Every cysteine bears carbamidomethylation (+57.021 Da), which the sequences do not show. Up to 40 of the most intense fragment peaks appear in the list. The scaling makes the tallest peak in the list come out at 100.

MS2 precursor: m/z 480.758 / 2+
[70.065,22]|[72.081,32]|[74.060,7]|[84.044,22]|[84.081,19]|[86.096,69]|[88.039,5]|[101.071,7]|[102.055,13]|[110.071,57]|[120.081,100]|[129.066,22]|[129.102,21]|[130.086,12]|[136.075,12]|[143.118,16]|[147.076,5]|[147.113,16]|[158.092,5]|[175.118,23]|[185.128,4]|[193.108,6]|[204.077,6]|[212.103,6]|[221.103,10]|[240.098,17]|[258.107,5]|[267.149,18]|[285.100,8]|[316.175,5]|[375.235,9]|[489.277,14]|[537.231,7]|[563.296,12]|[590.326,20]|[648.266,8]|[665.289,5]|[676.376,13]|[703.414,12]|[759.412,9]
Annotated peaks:
175.118,y1
375.235,y3
489.277,y4
590.326,y5
703.414,y6
258.107,b2
158.092,y1-NH3
240.098,b2-H2O
102.055,a1
74.060,Imm-T
84.044,Imm-E-H2O
86.096,Imm-L/I
101.071,Imm-Q
Rank 1: EQLTNSIR [99%]
Molecular formula: C39H69N13O15 | Theoretical neutral mass: 959.5036 Da | Matched intensity: 33% | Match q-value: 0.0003 | Observed mass: 959.501 Da

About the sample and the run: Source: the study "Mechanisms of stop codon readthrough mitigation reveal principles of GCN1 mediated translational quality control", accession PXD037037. Organisms in this study: Caenorhabditis elegans and Homo sapiens. The digestion used trypsin. Fragmentation: HCD; instrument: Q Exactive HF.